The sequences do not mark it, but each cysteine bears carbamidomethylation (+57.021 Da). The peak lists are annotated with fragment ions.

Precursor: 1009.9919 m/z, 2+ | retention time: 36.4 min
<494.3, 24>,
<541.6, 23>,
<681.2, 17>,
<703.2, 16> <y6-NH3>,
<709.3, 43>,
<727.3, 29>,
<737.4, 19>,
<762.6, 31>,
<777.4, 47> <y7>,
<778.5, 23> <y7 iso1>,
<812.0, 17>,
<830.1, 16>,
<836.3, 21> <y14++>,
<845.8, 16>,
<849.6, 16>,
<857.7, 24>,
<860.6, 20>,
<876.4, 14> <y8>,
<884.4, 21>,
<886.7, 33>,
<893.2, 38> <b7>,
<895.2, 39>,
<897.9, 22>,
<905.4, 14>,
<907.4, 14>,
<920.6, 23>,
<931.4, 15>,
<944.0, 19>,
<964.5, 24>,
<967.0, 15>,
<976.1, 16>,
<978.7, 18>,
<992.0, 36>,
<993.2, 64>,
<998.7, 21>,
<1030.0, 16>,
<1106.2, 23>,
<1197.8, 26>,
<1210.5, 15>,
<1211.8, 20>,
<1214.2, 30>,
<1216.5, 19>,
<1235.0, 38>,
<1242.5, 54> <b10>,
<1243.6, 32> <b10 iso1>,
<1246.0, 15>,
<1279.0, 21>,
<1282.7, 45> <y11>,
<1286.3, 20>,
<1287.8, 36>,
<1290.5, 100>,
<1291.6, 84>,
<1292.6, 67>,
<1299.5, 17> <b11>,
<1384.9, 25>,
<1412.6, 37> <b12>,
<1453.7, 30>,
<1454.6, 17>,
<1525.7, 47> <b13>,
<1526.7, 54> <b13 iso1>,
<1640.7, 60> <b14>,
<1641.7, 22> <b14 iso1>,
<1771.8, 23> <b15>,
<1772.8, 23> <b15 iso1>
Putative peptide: AYLNCDRYSVGLLDMTK 0.99
Precursor error: +4.5 ppm | Matched intensity: 31% | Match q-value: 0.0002 | Protein match: Phosphodiesterase (Pde6b, A6KPF9) | Position in protein: 266-282 | Protein's organism: Rattus norvegicus | Neutral mass: 2017.969 Da | Stretches of unproven order: A1-L3, N4-D6, Y8-S9, T16-K17

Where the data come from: The sample analysed here came from Rattus norvegicus. Sample conditions: strain: Brown Norway; material: retina. The proteins had been digested by trypsin. What were the spectra measured on? LTQ Orbitrap Velos. Fragments were measured at unit resolution, so match them within 0.5 m/z.